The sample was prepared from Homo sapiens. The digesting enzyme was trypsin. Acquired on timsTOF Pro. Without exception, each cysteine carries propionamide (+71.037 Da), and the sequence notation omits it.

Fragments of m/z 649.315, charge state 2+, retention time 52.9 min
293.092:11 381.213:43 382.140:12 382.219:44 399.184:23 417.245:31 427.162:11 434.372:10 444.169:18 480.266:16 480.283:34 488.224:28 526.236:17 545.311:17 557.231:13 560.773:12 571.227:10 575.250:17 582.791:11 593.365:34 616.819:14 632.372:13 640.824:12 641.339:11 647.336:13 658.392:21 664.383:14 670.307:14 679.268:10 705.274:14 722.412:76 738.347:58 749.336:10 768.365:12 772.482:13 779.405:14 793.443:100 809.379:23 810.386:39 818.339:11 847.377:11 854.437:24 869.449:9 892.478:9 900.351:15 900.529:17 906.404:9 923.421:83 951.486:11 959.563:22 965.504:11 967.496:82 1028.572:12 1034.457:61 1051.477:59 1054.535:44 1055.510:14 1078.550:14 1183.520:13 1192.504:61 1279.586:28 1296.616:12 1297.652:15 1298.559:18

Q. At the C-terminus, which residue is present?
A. K (lysine).

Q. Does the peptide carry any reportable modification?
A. No reportable modification.

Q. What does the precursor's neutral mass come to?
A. It is 1296.615 Da, since (m/z − 1.00728) × 2 gives that value.

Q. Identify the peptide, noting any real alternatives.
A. DGASCAELVSFK
Posterior probability: 99%

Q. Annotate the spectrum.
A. 381.213 is y3 | 480.283 is y4 | 582.791 is y11-H2O++ | 593.365 is y5 | 722.412 is y6 | 793.443 is y7 | 818.339 is b8 | 967.496 is y8 | 1054.535 is y9

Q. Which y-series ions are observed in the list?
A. y3, y4, y5, y6, y7, y8 and y9.